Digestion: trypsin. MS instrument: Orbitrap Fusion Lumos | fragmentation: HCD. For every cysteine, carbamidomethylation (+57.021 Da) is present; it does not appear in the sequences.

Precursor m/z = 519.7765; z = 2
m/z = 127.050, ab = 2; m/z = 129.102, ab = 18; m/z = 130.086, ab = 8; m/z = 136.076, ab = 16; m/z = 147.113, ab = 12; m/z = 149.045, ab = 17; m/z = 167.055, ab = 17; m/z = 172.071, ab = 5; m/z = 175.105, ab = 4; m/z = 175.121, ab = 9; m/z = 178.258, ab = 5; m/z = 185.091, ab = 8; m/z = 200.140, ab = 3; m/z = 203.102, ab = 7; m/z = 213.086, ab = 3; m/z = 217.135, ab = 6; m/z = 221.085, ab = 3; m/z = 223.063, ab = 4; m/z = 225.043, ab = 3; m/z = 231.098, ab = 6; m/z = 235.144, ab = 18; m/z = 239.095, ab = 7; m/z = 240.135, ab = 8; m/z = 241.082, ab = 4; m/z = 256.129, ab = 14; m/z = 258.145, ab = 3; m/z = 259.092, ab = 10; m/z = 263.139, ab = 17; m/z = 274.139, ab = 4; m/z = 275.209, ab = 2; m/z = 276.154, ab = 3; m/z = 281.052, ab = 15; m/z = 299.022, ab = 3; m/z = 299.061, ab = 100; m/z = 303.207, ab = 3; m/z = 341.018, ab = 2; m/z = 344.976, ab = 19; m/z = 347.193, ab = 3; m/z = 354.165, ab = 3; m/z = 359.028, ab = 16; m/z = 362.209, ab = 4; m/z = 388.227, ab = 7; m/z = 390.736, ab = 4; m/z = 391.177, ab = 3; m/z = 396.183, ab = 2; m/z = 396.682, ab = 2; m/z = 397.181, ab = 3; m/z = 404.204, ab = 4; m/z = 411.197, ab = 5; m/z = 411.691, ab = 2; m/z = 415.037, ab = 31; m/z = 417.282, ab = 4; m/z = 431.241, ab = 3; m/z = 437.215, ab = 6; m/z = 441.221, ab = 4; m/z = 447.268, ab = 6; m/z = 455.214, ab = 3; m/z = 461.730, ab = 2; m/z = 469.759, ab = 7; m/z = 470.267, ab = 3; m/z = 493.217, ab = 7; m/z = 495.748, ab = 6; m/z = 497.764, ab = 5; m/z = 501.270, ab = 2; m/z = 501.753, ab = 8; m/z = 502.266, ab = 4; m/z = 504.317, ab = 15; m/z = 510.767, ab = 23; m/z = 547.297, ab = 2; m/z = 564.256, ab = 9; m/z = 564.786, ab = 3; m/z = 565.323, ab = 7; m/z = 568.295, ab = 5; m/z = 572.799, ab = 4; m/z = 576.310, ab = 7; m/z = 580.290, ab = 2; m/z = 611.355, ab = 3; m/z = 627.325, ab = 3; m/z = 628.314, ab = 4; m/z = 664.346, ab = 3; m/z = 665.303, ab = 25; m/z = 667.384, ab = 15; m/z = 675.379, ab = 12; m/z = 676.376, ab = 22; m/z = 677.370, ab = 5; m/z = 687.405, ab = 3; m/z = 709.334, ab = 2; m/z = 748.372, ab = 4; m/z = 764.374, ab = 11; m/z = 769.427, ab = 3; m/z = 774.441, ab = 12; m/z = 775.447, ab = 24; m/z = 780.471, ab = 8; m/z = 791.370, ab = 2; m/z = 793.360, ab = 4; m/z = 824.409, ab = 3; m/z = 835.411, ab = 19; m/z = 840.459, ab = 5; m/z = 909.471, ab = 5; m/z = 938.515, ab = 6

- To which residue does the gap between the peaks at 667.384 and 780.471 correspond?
  The interval measures 113.087 and matches leucine or isoleucine (L/I), residue mass 113.084.

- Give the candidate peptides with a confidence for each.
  {"EEIYSAAKK": "99%"}

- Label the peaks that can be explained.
  129.102: y1-H2O
130.086: y1-NH3
136.076: immonium Y
147.113: y1
231.098: a2
241.082: b2-H2O
259.092: b2
275.209: y2
354.165: b3-H2O
390.736: y7++
417.282: y4
504.317: y5
510.767: precursor-H2O++
667.384: y6
780.471: y7

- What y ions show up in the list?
  y1, y2, y4, y5, y6 and y7.

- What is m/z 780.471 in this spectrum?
  m/z 780.471, ion y7, the last 7 residues (IYSAAKK), charge 1+.

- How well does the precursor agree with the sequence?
  The theoretical value, m/z 519.7769, yields a relative error of -0.8 ppm.

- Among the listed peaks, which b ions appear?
  b2.